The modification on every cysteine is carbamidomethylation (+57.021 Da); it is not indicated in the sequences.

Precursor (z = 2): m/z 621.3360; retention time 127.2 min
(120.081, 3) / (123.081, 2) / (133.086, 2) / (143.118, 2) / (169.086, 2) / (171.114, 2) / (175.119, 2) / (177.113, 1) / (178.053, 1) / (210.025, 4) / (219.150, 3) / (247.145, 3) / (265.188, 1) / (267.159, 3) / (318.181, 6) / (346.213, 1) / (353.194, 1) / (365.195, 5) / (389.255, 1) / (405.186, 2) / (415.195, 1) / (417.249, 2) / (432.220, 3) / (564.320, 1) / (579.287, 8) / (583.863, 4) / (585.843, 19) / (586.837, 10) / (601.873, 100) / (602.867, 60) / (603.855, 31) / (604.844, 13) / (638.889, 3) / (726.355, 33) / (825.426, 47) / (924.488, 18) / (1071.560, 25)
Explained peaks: 120.081 = imm. F, 143.118 = a2, 171.114 = b2, 175.119 = y1, 318.181 = b3, 346.213 = int. VFV, 389.255 = a4, 415.195 = y4-NH3, 417.249 = b4, 432.220 = y4, 579.287 = y5, 726.355 = y6, 825.426 = y7, 924.488 = y8, 1071.560 = y9
Possible identities:
#1 AVFVVFFAGER - 0.99
Mods: none; Intensity explained: 36%; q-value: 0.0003; Protein: V-type proton ATPase subunit a (CHLRE_04g220350v5, A0A2K3DU84); Precursor neutral mass: 1240.657 Da; Order taken from the database: A1-V2, A8-E10

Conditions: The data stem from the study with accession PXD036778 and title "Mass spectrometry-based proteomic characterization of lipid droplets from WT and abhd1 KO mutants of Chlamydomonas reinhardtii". Sample origin: Chlamydomonas reinhardtii. The sample: material: isolated lipid droplets; treatment: nitrogen starvation; genotype: abhd1-1 knockout. Proteins were digested with trypsin. Which instrument? Q Exactive HF.